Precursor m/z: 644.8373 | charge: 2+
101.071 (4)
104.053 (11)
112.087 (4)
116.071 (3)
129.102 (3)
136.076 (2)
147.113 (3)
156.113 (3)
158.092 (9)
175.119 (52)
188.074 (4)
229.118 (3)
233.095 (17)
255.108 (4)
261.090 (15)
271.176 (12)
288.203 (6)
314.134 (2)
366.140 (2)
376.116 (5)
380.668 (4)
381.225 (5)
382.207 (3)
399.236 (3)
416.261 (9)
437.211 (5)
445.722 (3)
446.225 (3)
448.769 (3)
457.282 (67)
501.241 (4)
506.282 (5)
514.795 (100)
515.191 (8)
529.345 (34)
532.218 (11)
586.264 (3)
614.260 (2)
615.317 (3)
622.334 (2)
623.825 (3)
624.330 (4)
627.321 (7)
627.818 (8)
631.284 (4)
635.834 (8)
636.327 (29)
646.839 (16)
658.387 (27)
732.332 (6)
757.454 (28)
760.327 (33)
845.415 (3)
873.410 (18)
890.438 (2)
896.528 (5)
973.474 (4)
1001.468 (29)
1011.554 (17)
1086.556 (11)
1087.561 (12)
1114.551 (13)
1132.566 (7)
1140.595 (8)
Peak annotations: 175.119 [y1] | 288.203 [y2] | 416.261 [y3] | 529.345 [y4] | 658.387 [y5] | 757.454 [y6] | 457.282 [y7 2+] | 514.795 [y8 2+] | 261.090 [b2] | 376.116 [b3] | 532.218 [b4] | 631.284 [b5] | 760.327 [b6] | 380.668 [b6 2+] | 873.410 [b7] | 437.211 [b7 2+] | 1001.468 [b8] | 501.241 [b8 2+] | 1114.551 [b9] | 158.092 [y1-NH3] | 271.176 [y2-NH3] | 399.236 [y3-NH3] | 896.528 [y7-NH3] | 448.769 [y7-NH3 2+] | 1011.554 [y8-NH3] | 506.282 [y8-NH3 2+] | 1140.595 [y9-NH3] | 515.191 [b4-NH3] | 614.260 [b5-NH3] | 233.095 [a2] | 732.332 [a6] | 845.415 [a7] | 973.474 [a8] | 1086.556 [a9] | 635.834 [parent-H2O 2+] | 636.327 [parent-NH3 2+] | 229.118 [VE internal] | 101.071 [Q immonium] | 104.053 [M immonium] | 112.087 [R-NH3 immonium] | 1087.561 [a9 M+1]
First choice: MEDRVEIQIR
Assignment confidence: 99%
Molecular formula: C53H93N17O18S | Explained intensity: 87% | Bond coverage: 8 of 9 | Neutral mass: 1287.660 Da

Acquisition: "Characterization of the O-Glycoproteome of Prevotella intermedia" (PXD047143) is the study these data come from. The biological material was derived from Prevotella intermedia ATCC 25611 = DSM 20706. Conditions of this sample: strain: ATCC 25611. Digestion was done with trypsin. The mass spectrometer used for acquisition was Orbitrap Fusion Lumos.